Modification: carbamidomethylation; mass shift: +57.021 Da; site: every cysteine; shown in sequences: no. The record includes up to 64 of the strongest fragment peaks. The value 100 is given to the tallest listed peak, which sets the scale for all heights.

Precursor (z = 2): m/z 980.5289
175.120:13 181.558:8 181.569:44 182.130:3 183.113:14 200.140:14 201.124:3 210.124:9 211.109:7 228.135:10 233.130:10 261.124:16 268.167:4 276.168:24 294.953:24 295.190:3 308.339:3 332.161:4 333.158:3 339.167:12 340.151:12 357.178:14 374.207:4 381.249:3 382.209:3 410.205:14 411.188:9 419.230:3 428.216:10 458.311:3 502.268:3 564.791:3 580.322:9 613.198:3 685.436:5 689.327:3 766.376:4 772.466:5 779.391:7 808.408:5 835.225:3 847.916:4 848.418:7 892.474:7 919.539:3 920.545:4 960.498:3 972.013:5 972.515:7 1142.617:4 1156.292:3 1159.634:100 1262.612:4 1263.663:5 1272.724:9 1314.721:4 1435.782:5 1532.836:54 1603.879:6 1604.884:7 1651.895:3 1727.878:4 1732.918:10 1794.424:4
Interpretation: QVEAPYIPK(ac)LSSITDTR
Confidence: 0.99
Modified residues: acetylation on K9 | Calculated monoisotopic mass: 1959.0313 Da | Error: +6.1 ppm | Intensity explained: 71% | Bonds covered: 10 of 16 | Source protein: Serine/threonine-protein kinase CBK1 (CBK1, P53894) | Location: 682-698 | Observed mass: 1959.043 Da | Order taken from the database: Q1-V2, P8-K9, S11-D15
Labelled peaks:
175.120 13 y1
181.558 8 ?
181.569 44 ?
182.130 3 ?
183.113 14 internal-LS-H2O
200.140 14 a2
201.124 3 internal-LS
210.124 9 b2-H2O
211.109 7 b2-NH3
228.135 10 b2
233.130 10 internal-PY-CO
261.124 16 internal-PY
268.167 4 internal-PK(ac)
276.168 24 y2
294.953 24 ?
295.190 3 ?
308.339 3 ?
332.161 4 internal-APY
333.158 3 ?
339.167 12 b3-H2O
340.151 12 b3-NH3
357.178 14 b3
374.207 4 internal-PYI
381.249 3 internal-IPK(ac)
382.209 3 ?
410.205 14 b4-H2O
411.188 9 b4-NH3
419.230 3 ?
428.216 10 b4
458.311 3 ?
502.268 3 ?
564.791 3 ?
580.322 9 y10^2+
613.198 3 ?
685.436 5 ?
689.327 3 ?
766.376 4 ?
772.466 5 ?
779.391 7 y7
808.408 5 ?
835.225 3 ?
847.916 4 ?
848.418 7 ?
892.474 7 y8
919.539 3 ?
920.545 4 ?
960.498 3 ?
972.013 5 precursor-NH3^2+
972.515 7 precursor-NH3^2+ M+1
1142.617 4 y10-NH3
1156.292 3 ?
1159.634 100 y10
1262.612 4 ?
1263.663 5 ?
1272.724 9 y11
1314.721 4 ?
1435.782 5 y12
1532.836 54 y13
1603.879 6 y14
1604.884 7 y14 M+1
1651.895 3 ?
1727.878 4 ?
1732.918 10 y15
1794.424 4 ?

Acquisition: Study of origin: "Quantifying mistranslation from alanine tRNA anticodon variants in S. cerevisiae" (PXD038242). The sample is from Saccharomyces cerevisiae. The study measures how much alanine is wrongly incorporated into yeast proteins when cells express one of 57 alanine tRNAs with altered anticodons. Each strain carries a single-copy plasmid with one tRNA variant under doxycycline induction, and the proteome is analysed by LC-MS/MS to detect substitutions of the codon-specified amino acid by alanine. Bead-beating lysis, reduction/alkylation, LysC digestion (or Sulfo-NHS acetylation plus trypsin for Lys variants), C18 stage-tip desalting; C18 nanoLC 95-min gradient, Orbitrap Eclipse data-dependent HCD MS/MS. Sample conditions: material: cells; medium: medium lacking leucine and uracil. Digestion: trypsin. Setup: Orbitrap Eclipse, HCD.